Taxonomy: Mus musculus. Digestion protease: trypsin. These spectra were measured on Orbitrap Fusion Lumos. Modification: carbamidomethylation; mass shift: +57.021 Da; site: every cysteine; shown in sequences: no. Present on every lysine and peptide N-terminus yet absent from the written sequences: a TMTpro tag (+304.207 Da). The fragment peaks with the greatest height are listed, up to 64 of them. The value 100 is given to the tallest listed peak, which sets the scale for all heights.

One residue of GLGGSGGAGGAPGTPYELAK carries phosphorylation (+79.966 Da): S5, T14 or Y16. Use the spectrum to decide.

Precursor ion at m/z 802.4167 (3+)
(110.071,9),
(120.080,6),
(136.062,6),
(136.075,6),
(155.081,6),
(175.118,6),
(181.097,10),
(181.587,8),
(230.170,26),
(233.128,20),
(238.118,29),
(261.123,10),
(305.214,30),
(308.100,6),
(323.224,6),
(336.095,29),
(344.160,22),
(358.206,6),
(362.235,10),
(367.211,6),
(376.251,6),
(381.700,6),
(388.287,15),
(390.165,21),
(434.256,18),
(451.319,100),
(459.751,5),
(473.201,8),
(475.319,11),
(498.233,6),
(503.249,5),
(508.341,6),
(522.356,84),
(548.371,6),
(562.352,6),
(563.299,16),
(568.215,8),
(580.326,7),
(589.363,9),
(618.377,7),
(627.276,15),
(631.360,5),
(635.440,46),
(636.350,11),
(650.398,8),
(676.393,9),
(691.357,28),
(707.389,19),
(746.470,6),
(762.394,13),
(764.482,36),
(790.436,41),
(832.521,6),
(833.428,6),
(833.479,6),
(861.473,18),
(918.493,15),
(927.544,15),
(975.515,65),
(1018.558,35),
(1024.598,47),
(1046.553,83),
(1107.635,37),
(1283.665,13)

Compatible with y5 at 927.544 and y6 at 1024.598: T14. Not compatible: Y16. Modification at T14 explains b7 at 790.436, b10 at 975.515 and b11 at 1046.553; modification at S5 does not. The modification sits at T14, so the peptide is GLGGSGGAGGAPGT[Phospho]PYELAK.

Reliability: almost certain
Fragment ions: {"451.319": "y1", "522.356": "y2", "635.440": "y3", "764.482": "y4", "927.544": "y5", "1024.598": "y6", "362.235": "b1", "475.319": "b2", "589.363": "b4", "676.393": "b5", "790.436": "b7", "861.473": "b8", "918.493": "b9", "975.515": "b10", "1046.553": "b11", "746.470": "y4-H2O", "1107.635": "y7-H3PO4", "631.360": "y9-H3PO4(2+)", "1283.665": "b14-H3PO4", "833.479": "a8", "1018.558": "a11", "155.081": "int. PG", "233.128": "int. PY-CO", "261.123": "int. PY", "336.095": "int. PGT[Phospho]", "390.165": "int. PYE", "503.249": "int. PYEL", "136.075": "Imm-Y", "305.214": "whole tag"}